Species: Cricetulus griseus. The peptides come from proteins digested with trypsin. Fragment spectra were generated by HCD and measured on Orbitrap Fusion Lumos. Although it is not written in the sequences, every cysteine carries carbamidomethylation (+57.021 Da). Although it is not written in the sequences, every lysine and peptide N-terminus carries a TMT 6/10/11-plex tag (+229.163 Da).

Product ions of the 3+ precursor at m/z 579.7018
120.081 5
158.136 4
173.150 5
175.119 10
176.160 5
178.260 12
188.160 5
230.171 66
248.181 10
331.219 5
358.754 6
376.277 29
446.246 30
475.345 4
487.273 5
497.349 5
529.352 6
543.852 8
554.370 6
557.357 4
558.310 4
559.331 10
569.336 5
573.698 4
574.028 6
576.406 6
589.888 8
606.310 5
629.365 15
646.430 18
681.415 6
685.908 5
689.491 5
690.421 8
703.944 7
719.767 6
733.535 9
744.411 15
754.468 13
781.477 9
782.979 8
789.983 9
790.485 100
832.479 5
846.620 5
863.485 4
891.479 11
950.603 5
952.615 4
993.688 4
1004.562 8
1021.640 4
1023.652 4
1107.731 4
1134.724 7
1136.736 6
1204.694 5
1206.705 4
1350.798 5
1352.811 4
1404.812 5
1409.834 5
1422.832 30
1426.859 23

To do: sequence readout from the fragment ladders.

Neutral precursor mass: 1736.084 Da, from m/z 579.7018 at charge 3+.

y series, C-terminal residue first, counted from water plus a proton (19.018):
y1 376.277: +357.259 = K(+229.16)
y2 733.535: +357.258 = K(+229.16)
y3 846.620: +113.085 = L/I
y4 993.688: +147.068 = F
y5 1107.731: +114.043 = N
From the last y ion to the whole peptide (MH+): 629.36 = an unassigned stretch

Reading the b ions from the N-terminus, with a proton (1.007) as the start:
b1 331.219: +330.212 = T with the terminal +229.16
b2 446.246: +115.027 = D
b3 559.331: +113.085 = L/I
b5 744.411: +185.080 = a gap consistent with A + N, or G + Q
b6 891.479: +147.068 = F
b7 1004.562: +113.083 = L/I
From: last b ion; to: whole peptide (MH+ - H2O); difference: 714.52 = perhaps K(+229.16) + K(+229.16)

The complement of y 1107.731 lies 71.04 from b 559.331: A

The peptide matched here is TDLANFLKK; its mass is calculated as 1736.080 Da. The ladders do not distinguish L from I.

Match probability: 0.99
Labelled peaks: imm(F) (120.081), cleaved tag (230.171), b1 (331.219), y2-NH3++ (358.754), y1 (376.277), b2 (446.246), y4++ (497.349), y5++ (554.370), b3 (559.331), precursor-H2O+++ (573.698), precursor-NH3+++ (574.028), y6++ (589.888), y7++ (646.430), b8++ (681.415), y8++ (703.944), y2 (733.535), b5 (744.411), y3 (846.620), a6 (863.485), b6 (891.479), y4 (993.688), b7 (1004.562), y5 (1107.731)